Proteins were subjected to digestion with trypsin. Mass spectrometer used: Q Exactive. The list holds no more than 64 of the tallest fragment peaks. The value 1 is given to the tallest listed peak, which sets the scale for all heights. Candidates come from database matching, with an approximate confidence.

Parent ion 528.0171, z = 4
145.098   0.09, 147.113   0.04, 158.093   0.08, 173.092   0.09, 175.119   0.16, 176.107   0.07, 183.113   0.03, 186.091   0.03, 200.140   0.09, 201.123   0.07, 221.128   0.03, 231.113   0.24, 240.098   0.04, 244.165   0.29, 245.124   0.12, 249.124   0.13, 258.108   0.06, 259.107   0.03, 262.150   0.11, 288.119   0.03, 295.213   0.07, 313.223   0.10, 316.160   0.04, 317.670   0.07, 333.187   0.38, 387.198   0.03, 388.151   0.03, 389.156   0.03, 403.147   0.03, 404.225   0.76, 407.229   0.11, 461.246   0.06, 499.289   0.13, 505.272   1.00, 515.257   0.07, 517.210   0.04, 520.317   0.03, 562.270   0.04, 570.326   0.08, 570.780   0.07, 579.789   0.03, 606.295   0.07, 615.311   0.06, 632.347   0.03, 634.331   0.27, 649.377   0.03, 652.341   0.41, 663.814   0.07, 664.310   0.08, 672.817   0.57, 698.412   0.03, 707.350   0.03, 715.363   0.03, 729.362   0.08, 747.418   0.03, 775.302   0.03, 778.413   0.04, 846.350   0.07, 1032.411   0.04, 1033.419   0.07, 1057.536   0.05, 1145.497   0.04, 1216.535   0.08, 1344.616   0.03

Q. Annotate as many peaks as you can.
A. y1 +R at 175.119, y2 +S at 262.150, y3 +A at 333.187, y4 +A at 404.225, y5 +T at 505.272, y6 +F at 652.341, b2 +KA at 200.140, b3 +I at 313.223, b5 +GE at 499.289, b6 +A at 570.326, b7 +K at 698.412, b8++ +D at 407.229, b11++ +EDT at 579.789, b12++ +A at 615.311, b13 +D at 1344.616, b13++ at 672.817, b14++ +I at 729.362, y1-NH3 at 158.093, y2-NH3 at 245.124, y3-NH3 at 316.160, y4-NH3 at 387.198, y6-H2O at 634.331, y6-H2O++ at 317.670, y7-H2O at 747.418, b2-NH3 at 183.113, b3-H2O at 295.213, b11-H2O++ at 570.780, b12-H2O++ at 606.295, b13-H2O++ at 663.814, b13-NH3++ at 664.310, TA-CO internal at 145.098, TA internal at 173.092, FT-CO internal at 221.128, FT-H2O internal at 231.113, GEA-H2O internal at 240.098, FT internal at 249.124, GEA internal at 258.108, DTA internal at 288.119, DTAD internal at 403.147

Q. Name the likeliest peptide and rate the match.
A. KAIGEAKDEDTADIFTAASR (secure, 99%)

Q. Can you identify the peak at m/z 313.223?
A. m/z 313.223 corresponds to b3, i.e. the first 3 residues (KAI), charge 1+.

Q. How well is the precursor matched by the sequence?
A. The calculated m/z comes out at 528.0169, for an error of +0.3 ppm.